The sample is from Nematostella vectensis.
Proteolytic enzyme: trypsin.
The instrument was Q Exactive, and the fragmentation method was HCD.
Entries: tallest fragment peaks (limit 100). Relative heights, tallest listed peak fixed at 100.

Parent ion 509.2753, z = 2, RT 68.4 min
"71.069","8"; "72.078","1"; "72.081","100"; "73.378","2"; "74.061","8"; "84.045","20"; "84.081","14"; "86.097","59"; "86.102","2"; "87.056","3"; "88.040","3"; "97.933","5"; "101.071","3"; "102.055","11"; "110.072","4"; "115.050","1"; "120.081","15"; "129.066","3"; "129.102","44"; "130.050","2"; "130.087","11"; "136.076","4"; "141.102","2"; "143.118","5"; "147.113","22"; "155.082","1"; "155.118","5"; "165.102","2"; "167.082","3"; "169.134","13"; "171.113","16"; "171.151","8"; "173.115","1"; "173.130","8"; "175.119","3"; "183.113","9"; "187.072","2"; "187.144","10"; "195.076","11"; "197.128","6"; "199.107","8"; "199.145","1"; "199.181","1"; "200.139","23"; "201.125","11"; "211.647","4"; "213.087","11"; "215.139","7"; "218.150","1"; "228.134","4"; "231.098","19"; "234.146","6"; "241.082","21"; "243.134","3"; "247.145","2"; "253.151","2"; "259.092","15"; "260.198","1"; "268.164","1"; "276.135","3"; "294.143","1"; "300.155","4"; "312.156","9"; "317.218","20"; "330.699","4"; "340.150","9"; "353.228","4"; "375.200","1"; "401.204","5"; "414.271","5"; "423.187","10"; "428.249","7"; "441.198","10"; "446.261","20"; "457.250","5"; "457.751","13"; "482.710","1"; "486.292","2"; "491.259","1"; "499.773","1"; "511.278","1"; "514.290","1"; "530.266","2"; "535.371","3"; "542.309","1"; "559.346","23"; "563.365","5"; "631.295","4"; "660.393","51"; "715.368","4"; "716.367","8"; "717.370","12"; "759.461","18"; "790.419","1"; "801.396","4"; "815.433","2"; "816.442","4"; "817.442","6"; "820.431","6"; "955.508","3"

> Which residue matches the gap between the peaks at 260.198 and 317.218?
The residue mass of glycine (G) is 57.021, which matches the gap of 57.020.

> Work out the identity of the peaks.
147.113  y_1
260.198  y_2
317.218  y_3
446.261  y_4
559.346  y_5
660.393  y_6
330.699  y_6(2+)
759.461  y_7
259.092  b_2
129.102  y_1-H2O
130.087  y_1-NH3
428.249  y_4-H2O
241.082  b_2-H2O
340.150  b_3-H2O
441.198  b_4-H2O
102.055  a_1
231.098  a_2
143.118  internal GI-CO
171.113  internal GI
173.130  internal VT-CO
183.113  internal VT-H2O
187.072  internal EG
187.144  internal TL-CO
197.128  internal TL-H2O
201.125  internal VT
215.139  internal TL
243.134  internal LE
300.155  internal LEG
401.204  internal TLEG
72.081  imm. V
74.061  imm. T
84.045  imm. E-H2O
84.081  imm. K-NH3
86.097  imm. L/I

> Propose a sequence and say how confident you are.
EEVTLEGIK (0.99)